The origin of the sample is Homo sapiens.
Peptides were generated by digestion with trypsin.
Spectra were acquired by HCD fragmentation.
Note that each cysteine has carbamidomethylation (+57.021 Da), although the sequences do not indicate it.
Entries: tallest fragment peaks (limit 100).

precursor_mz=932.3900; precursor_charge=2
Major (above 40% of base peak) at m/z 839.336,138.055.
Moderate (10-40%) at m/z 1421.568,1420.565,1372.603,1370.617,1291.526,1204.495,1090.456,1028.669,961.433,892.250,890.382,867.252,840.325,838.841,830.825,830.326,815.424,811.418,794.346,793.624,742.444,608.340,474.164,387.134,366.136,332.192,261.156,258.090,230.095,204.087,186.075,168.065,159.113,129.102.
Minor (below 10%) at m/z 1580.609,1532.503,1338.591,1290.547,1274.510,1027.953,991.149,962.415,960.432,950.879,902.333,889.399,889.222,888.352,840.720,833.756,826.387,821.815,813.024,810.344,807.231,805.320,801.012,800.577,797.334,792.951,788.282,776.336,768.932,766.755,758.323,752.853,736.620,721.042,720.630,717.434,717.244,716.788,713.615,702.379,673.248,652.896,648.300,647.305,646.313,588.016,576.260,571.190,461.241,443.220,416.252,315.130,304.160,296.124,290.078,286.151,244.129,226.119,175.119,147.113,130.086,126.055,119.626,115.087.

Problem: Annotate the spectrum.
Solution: [(147.113, "y1"), (261.156, "y2"), (332.192, "y3"), (461.241, "y4"), (576.260, "y5"), (647.305, "y6"), (776.336, "y7"), (890.382, "y8"), (961.433, "y9"), (1090.456, "y10"), (1204.495, "y11"), (1291.526, "y12"), (1420.565, "y13"), (1580.609, "y14"), (839.336, "y15 2+"), (129.102, "y1-H2O"), (130.086, "y1-NH3"), (244.129, "y2-NH3"), (443.220, "y4-H2O"), (758.323, "y7-H2O"), (1274.510, "y12-NH3"), (830.326, "y15-H2O 2+"), (830.825, "y15-NH3 2+"), (159.113, "a2"), (315.130, "int(NEA)"), (387.134, "int(PCE)"), (474.164, "int(PCES)"), (717.244, "int(PCESNE)"), (1421.568, "y13 isotope")]

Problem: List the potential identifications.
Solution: SVPCESNEANEAN[+0.9840]EANK [98%]

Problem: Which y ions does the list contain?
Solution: y1, y2, y3, y4, y5, y6, y7, y8, y9, y10, y11, y12, y13, y14 and y15.

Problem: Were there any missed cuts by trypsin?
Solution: Missed cleavages: none.

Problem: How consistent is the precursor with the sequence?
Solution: The expected m/z is 932.3867, making the error +3.5 ppm.